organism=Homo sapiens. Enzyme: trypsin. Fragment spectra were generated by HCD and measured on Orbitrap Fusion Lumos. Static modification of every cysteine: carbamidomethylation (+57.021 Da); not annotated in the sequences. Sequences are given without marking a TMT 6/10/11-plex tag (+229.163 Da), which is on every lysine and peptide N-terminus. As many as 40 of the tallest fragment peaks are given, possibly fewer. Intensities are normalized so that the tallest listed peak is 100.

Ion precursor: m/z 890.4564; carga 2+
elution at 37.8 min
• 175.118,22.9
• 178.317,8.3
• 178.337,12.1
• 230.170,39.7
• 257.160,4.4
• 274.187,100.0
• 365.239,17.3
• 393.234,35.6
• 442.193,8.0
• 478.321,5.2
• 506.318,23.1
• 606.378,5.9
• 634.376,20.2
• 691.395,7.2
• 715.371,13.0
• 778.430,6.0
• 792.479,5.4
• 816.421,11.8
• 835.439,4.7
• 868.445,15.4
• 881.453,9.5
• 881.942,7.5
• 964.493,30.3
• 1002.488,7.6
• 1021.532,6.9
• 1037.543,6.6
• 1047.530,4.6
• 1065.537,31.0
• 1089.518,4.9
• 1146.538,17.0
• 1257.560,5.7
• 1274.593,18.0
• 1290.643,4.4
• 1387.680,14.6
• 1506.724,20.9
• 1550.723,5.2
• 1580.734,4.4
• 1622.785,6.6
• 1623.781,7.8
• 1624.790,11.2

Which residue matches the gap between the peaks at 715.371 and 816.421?
A difference of 101.050 is observed; it matches threonine (T), residue mass 101.048.

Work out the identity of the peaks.
y1 175.118, y2 274.187, y6 715.371, y7 816.421, y9 1002.488, y10 1089.518, y11 1146.538, y12 1274.593, y13 1387.680, b1 393.234, b2 506.318, b3 634.376, b4 691.395, b5 778.430, b7 964.493, b8 1065.537, b10 1290.643, b12 1506.724, y2-NH3 257.160, y12-NH3 1257.560, b8-H2O 1047.530, a1 365.239, a2 478.321, a3 606.378, a8 1037.543, precursor-H2O^2+ 881.453, precursor-NH3^2+ 881.942, int(PQTD) 442.193, tag ion 230.170

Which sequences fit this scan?
YLQGSGETPQTDVR [99%]

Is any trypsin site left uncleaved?
It has none.

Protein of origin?
Neutral alpha-glucosidase AB (GANAB, Q14697), residues 341 to 354.